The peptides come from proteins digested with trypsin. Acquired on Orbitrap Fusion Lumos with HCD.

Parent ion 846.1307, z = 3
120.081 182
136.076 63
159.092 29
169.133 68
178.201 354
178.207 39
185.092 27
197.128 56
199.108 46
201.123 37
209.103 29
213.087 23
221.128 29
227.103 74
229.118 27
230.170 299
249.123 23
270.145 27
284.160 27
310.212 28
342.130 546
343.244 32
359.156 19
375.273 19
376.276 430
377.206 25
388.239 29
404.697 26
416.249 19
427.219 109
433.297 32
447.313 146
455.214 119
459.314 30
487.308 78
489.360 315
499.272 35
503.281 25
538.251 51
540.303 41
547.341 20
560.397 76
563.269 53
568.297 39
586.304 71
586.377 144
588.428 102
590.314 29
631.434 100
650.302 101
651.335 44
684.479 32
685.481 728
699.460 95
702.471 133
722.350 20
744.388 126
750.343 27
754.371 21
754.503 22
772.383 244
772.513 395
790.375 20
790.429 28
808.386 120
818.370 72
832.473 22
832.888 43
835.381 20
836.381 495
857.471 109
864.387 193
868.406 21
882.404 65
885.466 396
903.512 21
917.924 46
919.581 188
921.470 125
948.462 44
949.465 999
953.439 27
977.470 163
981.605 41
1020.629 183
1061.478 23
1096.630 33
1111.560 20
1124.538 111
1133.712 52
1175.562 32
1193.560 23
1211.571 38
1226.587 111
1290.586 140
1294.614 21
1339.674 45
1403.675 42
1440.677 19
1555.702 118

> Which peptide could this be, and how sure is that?
(tmt)-M(ox)GESWIPEDLLTFSPVLK(tmt)
Confidence in the match: 0.99

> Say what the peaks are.
imm F at 120.081 | imm W at 159.092 | internal PV-CO at 169.133 | internal SP at 185.092 | internal PV at 197.128 | internal PE-CO at 199.108 | internal DL-CO at 201.123 | internal TF-CO at 221.128 | internal PE at 227.103 | internal DL at 229.118 | whole tag at 230.170 | internal TF at 249.123 | internal SPV at 284.160 | internal PVL at 310.212 | internal PED at 342.130 | y4^2+ at 343.244 | y1 at 376.276 | b1 at 377.206 | internal IPED at 455.214 | y2 at 489.360 | b3-CH4SO at 499.272 | b3 at 563.269 | internal PEDLL at 568.297 | b4-CH4SO at 586.304 | y3 at 588.428 | b4 at 650.302 | y4 at 685.481 | y5-H2O at 754.503 | b5-CH4SO at 772.383 | y5 at 772.513 | a5 at 808.386 | b5-H2O at 818.370 | b5 at 836.381 | b6-CH4SO at 885.466 | y6 at 919.581 | a6 at 921.470 | b6 at 949.465 | y7 at 1020.629 | b8-CH4SO at 1111.560 | y8 at 1133.712 | b8 at 1175.562 | b9-CH4SO at 1226.587 | b9 at 1290.586 | b10-CH4SO at 1339.674 | b10 at 1403.675
Likely also present: (tmt)-WSSC(cam)NIFSTQDHAAAAIAK(tmt) (3+, m/z 846.11): y2 at 447.313 | b2 at 503.281 | y3 at 560.397 | b3 at 590.314 | y4 at 631.434 | y5 at 702.471 | b4 at 750.343 | b5 at 864.387 | b6 at 977.470 | y8 at 981.605 | y9 at 1096.630 | b7 at 1124.538 | b8 at 1211.571 | b10 at 1440.677 | b11 at 1555.702